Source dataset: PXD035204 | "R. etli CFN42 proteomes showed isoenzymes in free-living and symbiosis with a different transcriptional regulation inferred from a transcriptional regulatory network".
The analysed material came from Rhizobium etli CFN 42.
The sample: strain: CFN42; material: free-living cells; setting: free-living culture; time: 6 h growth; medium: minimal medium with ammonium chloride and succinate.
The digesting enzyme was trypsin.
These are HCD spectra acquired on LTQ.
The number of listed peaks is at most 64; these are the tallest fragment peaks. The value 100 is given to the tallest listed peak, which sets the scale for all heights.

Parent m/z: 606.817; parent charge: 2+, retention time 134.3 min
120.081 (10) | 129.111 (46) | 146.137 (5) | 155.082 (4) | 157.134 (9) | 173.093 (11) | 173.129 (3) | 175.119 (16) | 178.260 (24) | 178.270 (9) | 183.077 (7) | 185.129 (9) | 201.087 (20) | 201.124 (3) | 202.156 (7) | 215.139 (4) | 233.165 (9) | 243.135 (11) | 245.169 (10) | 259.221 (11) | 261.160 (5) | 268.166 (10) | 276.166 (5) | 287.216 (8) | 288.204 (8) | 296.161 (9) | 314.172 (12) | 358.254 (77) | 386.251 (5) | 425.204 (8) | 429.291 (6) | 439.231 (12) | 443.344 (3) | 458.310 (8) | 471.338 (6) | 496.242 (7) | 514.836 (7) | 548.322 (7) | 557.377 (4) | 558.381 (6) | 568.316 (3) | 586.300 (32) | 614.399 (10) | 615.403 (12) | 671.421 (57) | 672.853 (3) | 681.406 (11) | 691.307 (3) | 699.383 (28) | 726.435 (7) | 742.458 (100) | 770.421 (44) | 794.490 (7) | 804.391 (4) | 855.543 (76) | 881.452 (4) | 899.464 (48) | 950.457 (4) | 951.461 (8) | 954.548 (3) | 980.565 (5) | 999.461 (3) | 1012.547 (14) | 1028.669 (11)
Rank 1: EAIEALFYTR
Match confidence: almost certain, 99%
PTMs: none | Matched intensity: 31% | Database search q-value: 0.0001 | Order not fixed by the main ion series: E1-A2
Ions assigned: 120.081 = immonium F; 173.093 = a2; 175.119 = y1; 183.077 = b2-H2O; 201.087 = b2; 276.166 = y2; 296.161 = b3-H2O; 314.172 = b3; 425.204 = b4-H2O; 439.231 = y3; 496.242 = b5-H2O; 586.300 = y4; 699.383 = y5; 770.421 = y6; 881.452 = y7-H2O; 899.464 = y7; 1012.547 = y8